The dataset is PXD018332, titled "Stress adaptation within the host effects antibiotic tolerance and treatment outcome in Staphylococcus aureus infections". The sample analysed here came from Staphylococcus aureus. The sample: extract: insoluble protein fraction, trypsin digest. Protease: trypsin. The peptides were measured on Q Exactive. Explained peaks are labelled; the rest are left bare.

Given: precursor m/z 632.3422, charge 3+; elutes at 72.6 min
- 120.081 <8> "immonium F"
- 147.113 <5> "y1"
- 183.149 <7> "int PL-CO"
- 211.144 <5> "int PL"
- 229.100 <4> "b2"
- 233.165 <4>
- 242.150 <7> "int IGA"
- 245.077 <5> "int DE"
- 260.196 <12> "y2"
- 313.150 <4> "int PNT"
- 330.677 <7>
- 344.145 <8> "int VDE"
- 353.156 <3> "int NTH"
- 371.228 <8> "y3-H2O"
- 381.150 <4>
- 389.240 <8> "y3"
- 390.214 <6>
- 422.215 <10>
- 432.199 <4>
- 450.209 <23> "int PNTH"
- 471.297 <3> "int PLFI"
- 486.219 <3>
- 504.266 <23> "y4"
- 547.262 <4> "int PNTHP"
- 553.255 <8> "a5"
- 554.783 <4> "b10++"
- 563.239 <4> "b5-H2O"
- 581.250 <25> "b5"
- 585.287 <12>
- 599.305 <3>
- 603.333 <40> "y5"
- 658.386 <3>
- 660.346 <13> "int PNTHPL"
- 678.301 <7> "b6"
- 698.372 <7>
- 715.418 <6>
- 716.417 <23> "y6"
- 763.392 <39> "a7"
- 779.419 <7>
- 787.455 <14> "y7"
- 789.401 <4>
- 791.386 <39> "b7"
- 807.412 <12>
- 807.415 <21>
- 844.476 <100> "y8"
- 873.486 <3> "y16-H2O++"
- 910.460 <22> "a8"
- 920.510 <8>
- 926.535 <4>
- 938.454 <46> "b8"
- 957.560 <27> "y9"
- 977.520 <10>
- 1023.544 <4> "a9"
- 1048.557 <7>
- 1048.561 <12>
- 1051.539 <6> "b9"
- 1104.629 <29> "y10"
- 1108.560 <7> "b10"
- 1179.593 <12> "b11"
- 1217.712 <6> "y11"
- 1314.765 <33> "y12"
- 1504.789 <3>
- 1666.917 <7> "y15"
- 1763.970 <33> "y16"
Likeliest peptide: MPNTHPLFIGAIVDEIK (99%)
PTMs: none; Chemical formula: C87H139N21O24S; Theoretical neutral mass: 1894.0023 Da; Protein: Coproporphyrin III ferrochelatase (cpfC, P64124); Residues: 288-304; Observed mass: 1894.005 Da